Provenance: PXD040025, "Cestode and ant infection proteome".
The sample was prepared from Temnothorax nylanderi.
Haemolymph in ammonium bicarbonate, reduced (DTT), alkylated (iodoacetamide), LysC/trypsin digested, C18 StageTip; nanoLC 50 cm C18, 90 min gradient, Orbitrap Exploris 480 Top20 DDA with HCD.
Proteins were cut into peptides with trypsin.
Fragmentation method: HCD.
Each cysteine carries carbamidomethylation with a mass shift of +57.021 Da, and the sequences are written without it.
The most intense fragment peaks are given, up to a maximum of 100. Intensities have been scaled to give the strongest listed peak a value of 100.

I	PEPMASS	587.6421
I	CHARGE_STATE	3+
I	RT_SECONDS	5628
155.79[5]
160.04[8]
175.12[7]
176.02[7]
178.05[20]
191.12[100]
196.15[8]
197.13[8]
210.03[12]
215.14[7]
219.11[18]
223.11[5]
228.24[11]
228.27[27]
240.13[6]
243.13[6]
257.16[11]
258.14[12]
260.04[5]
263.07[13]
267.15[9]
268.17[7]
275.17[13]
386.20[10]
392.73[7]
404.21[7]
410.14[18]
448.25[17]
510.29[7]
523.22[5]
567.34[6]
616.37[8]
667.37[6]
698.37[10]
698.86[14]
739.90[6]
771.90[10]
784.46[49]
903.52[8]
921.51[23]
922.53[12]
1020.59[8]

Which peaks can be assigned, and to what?
ion	m/z
a2	191.12
internal-LE-CO	215.14
b2	219.11
internal-LE	243.13
y2-H2O	257.16
y2-NH3	258.14
internal-DM[Oxidation]	263.07
internal-PAV	268.17
y2	275.17
y3-H2O	386.20
y7++	392.73
y3	404.21
internal-FDM[Oxidation]	410.14
internal-PAVLE	510.29
internal-FDM[Oxidation]I	523.22
y10++	567.34
y5	616.37
y12++	698.37
y13++	771.90
y7	784.46
y8-H2O	903.52
y8	921.51
y9	1020.59

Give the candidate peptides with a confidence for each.
AFFDM[Oxidation]IVHPAVLEQK, probability 0.99

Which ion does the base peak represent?
The peak at m/z 191.12 is assigned to a2, which represents the first 2 residues (AF), charge 1+, minus CO.